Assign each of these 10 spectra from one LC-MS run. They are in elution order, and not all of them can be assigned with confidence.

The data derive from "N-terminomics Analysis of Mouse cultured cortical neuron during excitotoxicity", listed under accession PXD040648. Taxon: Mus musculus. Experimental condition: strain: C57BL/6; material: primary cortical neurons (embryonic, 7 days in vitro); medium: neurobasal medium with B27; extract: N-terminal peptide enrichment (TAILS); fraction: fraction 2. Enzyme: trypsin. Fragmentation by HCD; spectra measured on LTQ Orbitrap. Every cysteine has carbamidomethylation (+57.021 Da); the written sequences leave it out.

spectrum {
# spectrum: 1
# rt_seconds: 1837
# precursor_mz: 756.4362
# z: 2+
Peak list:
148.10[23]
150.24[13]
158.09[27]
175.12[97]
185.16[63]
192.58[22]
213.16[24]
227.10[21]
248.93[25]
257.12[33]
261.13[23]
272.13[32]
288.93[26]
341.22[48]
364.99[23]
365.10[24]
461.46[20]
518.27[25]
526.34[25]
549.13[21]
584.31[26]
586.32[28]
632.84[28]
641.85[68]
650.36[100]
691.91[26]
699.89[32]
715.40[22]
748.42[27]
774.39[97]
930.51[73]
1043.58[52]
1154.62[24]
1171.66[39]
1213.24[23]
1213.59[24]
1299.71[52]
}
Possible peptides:
* LVQQLK[Dimethyl]QQTQNR [strong, 90%]
Molecular formula: C64H114N22O20
Monoisotopic mass: 1510.8580 Da
Measured neutral mass: 1510.858 Da
Order not shown by the fragments: K6-Q8, T9-N11
Peaks accounted for: 175.12 [y1], 518.27 [y4], 930.51 [y7], 1043.58 [y8], 1171.66 [y9], 586.32 [y9(2+)], 1299.71 [y10], 650.36 [y10(2+)], 699.89 [y11(2+)], 213.16 [b2], 341.22 [b3], 158.09 [y1-NH3], 272.13 [y2-NH3], 1154.62 [y9-NH3], 641.85 [y10-NH3(2+)], 185.16 [a2], 257.12 [int. QQ]

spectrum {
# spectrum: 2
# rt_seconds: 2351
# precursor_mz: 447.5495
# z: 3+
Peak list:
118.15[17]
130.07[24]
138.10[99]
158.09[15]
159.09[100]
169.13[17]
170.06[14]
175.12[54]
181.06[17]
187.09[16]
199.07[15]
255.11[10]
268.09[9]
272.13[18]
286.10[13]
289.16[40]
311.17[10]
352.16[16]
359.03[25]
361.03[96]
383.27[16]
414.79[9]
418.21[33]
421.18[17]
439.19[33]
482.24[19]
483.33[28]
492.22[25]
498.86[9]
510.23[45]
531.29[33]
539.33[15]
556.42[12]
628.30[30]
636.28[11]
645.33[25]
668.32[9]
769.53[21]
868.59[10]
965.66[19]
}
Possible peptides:
* [Dimethyl]-HGESAWNLENR [strong, 90%]
Molecular formula: C57H85N19O19
Monoisotopic mass: 1339.6269 Da
Measured neutral mass: 1339.627 Da
Order not shown by the fragments: H1-E3
Peaks accounted for: 175.12 [y1], 289.16 [y2], 418.21 [y3], 531.29 [y4], 645.33 [y5], 352.16 [b3], 439.19 [b4], 510.23 [b5], 158.09 [y1-NH3], 272.13 [y2-NH3], 628.30 [y5-NH3], 421.18 [b4-H2O], 492.22 [b5-H2O], 138.10 [a1], 482.24 [a5], 159.09 [W immonium]

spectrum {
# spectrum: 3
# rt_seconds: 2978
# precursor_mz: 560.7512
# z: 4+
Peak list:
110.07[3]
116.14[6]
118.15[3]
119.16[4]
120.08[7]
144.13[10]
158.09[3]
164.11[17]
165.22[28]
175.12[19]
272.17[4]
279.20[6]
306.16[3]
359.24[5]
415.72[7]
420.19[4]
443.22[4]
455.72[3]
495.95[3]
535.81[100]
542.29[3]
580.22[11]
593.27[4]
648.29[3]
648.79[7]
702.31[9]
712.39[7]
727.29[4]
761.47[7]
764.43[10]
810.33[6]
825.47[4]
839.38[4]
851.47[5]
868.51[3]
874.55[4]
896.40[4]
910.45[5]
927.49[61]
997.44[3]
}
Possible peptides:
* [Dimethyl]-YGDSEFTVQSTTGHCVHMR [strong, 90%]
Molecular formula: C94H142N28O32S2
Monoisotopic mass: 2238.9786 Da
Measured neutral mass: 2238.976 Da
Order not shown by the fragments: Y1-E5, T7-Q9, S10-T11
Peaks accounted for: 175.12 [y1], 306.16 [y2], 443.22 [y3], 542.29 [y4], 702.31 [y5], 839.38 [y6], 420.19 [y6(2+)], 896.40 [y7], 997.44 [y8], 593.27 [y10(2+)], 580.22 [b5], 727.29 [b6], 158.09 [y1-NH3], 648.29 [y11-H2O(2+)], 648.79 [y11-NH3(2+)], 810.33 [b7-H2O], 164.11 [a1], 110.07 [H immonium], 120.08 [F immonium]

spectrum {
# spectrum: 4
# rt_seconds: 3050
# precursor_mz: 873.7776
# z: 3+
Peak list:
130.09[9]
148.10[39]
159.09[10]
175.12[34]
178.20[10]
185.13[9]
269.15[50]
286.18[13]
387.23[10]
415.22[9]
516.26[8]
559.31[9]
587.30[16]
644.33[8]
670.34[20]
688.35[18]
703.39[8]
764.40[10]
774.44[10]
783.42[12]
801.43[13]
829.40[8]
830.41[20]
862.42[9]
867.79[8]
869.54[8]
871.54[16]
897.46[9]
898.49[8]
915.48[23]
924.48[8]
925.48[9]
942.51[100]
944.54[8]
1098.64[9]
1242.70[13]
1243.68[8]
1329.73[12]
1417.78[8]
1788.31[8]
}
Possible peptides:
* EK[Dimethyl]ETATLNCQSSGSK[Dimethyl]PAAQLTWR [strong, 90%]
Molecular formula: C111H183N33O38S
Monoisotopic mass: 2618.3122 Da
Measured neutral mass: 2618.311 Da
Order not shown by the fragments: E1-K2, C9-S11, G13-S14, P16-A18, Q19-W22
Peaks accounted for: 175.12 [y1], 703.39 [y5], 942.51 [y8], 1098.64 [y9], 1242.70 [y11], 1329.73 [y12], 286.18 [b2], 415.22 [b3], 516.26 [b4], 587.30 [b5], 688.35 [b6], 801.43 [b7], 915.48 [b8], 925.48 [y8-NH3], 764.40 [y14-NH3(2+)], 269.15 [b2-NH3], 670.34 [b6-H2O], 783.42 [b7-H2O], 897.46 [b8-H2O], 830.41 [b15-H2O(2+)], 387.23 [a3], 559.31 [a5], 159.09 [W immonium]

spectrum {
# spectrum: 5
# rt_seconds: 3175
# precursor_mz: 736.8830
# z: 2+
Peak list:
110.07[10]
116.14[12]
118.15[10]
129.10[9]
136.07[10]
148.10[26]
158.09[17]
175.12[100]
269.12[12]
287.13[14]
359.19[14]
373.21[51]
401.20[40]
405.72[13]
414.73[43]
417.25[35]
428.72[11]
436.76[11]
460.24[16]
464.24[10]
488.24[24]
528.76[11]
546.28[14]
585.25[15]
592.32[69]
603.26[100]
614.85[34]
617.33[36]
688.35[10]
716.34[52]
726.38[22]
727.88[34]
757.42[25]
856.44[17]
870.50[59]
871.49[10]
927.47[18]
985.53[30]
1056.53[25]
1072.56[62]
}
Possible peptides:
* KE[Methyl]EAE[Methyl]IQAELER [very weak, 15%]
* KEE[Methyl]AE[Methyl]IQAELER [very weak, 15%]
* K[Methyl]EEAE[Methyl]IQAELER [very weak, 5%]
* anything else [moderate, 65%]
These differ only in where the modification sits.
Measured neutral mass: 1471.751 Da
Peaks accounted for (best match): 175.12 [y1], 417.25 [y3], 546.28 [y4], 617.33 [y5], 1072.56 [y9], 401.20 [b3], 856.44 [b7], 428.72 [b7(2+)], 927.47 [b8], 464.24 [b8(2+)], 1056.53 [b9], 528.76 [b9(2+)], 158.09 [y1-NH3], 287.13 [y2-NH3], 373.21 [a3], 727.88 [precursor-H2O(2+)]

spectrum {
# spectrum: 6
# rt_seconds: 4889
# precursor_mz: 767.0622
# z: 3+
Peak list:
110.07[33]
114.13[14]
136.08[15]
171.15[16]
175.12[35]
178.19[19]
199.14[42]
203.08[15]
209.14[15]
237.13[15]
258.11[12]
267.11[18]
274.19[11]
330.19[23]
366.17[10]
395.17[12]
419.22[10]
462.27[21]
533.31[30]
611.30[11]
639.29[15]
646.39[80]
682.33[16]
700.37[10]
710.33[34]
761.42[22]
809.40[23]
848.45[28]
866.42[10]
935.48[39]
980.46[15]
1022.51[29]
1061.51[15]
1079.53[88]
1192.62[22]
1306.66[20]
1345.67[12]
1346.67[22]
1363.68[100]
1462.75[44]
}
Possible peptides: not identified
Measured neutral mass: 2298.165 Da

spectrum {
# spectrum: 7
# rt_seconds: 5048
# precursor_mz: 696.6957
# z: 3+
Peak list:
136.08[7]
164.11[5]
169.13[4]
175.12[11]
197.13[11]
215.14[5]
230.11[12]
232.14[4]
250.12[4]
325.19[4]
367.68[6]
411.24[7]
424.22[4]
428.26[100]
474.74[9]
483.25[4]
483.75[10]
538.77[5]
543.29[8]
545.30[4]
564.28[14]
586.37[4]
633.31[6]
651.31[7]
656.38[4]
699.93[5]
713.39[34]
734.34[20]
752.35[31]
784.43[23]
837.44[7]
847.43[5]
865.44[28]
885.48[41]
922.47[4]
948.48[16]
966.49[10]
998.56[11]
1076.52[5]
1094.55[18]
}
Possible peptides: unknown
Measured neutral mass: 2087.065 Da

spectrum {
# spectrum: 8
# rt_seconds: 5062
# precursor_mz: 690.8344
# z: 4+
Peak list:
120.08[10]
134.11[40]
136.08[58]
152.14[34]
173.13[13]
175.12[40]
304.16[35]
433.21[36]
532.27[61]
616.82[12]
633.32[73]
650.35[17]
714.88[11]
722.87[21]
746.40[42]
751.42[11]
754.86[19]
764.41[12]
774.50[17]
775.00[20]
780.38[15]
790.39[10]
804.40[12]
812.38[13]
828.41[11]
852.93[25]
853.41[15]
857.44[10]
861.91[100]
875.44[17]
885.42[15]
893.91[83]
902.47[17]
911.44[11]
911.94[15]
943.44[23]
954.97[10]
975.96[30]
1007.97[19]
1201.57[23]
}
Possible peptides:
* YDEM[Oxidation]VESMK[Dimethyl]K[Dimethyl]VAGMDVELTVEER [very weak, 15%]
* YDEMVESMK[Dimethyl]K[Dimethyl]VAGM[Oxidation]DVELTVEER [very weak, 10%]
* YDEMVESM[Oxidation]K[Dimethyl]K[Dimethyl]VAGMDVELTVEER [very weak, 10%]
* anything else [moderate, 65%]
These differ only in where the modification sits.
Measured neutral mass: 2759.308 Da
Peaks accounted for (best match): 175.12 [y1], 304.16 [y2], 433.21 [y3], 532.27 [y4], 633.32 [y5], 746.40 [y6], 875.44 [y7], 893.91 [b15(2+)], 943.44 [b16(2+)], 1007.97 [b17(2+)], 857.44 [y7-H2O], 136.08 [Y immonium]

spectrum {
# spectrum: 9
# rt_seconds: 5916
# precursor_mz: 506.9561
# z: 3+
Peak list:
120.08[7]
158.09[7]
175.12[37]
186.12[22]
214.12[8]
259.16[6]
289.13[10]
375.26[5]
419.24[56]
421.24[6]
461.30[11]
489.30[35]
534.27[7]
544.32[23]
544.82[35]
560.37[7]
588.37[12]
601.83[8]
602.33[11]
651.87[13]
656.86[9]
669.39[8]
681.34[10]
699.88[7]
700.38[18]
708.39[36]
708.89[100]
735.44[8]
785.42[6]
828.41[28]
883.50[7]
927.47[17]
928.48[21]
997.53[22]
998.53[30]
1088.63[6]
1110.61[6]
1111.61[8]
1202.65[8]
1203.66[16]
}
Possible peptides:
* [Dimethyl:2H(4)]-ANVDK[Dimethyl:2H(4)]VFFDLMR [strong, 90%]
Molecular formula: C70H103[2H]8N17O18S
Monoisotopic mass: 1517.8516 Da
Measured neutral mass: 1517.846 Da
Order not shown by the fragments: N2-V3, L10-M11
Peaks accounted for: 175.12 [y1], 419.24 [y3], 534.27 [y4], 681.34 [y5], 828.41 [y6], 927.47 [y7], 544.32 [y8(2+)], 1202.65 [y9], 601.83 [y9(2+)], 708.39 [y11(2+)], 158.09 [y1-NH3], 289.13 [y2-NH3], 699.88 [y11-NH3(2+)], 375.26 [int. VDK[Dimethyl:2H(4)]], 489.30 [int. NVDK[Dimethyl:2H(4)]], 120.08 [F immonium], 602.33 [y9(2+) 13C]

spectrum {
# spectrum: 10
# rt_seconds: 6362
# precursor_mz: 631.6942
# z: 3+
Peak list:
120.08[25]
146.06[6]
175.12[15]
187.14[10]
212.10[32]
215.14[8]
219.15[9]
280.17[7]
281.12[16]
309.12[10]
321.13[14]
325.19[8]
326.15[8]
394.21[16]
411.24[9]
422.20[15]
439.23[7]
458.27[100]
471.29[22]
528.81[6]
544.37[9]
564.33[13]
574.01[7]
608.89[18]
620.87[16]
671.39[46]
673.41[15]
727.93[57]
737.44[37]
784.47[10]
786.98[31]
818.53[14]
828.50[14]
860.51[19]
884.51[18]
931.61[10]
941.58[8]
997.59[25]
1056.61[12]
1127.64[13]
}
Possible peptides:
* GGPNIITLADIVK[Dimethyl]DPVSR [strong, 85%]
* anything else [very weak, 15%]
Molecular formula: C84H145N23O26
Monoisotopic mass: 1892.0731 Da
Measured neutral mass: 1892.061 Da
Order not shown by the fragments: G1-P3, V12-D14, P15-S17
Peaks accounted for: 175.12 [y1], 458.27 [y4], 828.50 [y7], 941.58 [y8], 471.29 [y8(2+)], 1056.61 [y9], 528.81 [y9(2+)], 1127.64 [y10], 564.33 [y10(2+)], 620.87 [y11(2+)], 671.39 [y12(2+)], 727.93 [y13(2+)], 784.47 [y14(2+)], 212.10 [b3], 326.15 [b4], 439.23 [b5], 309.12 [b4-NH3], 422.20 [b5-NH3], 411.24 [a5], 187.14 [int. IT-CO], 215.14 [int. IT], 325.19 [int. PNI]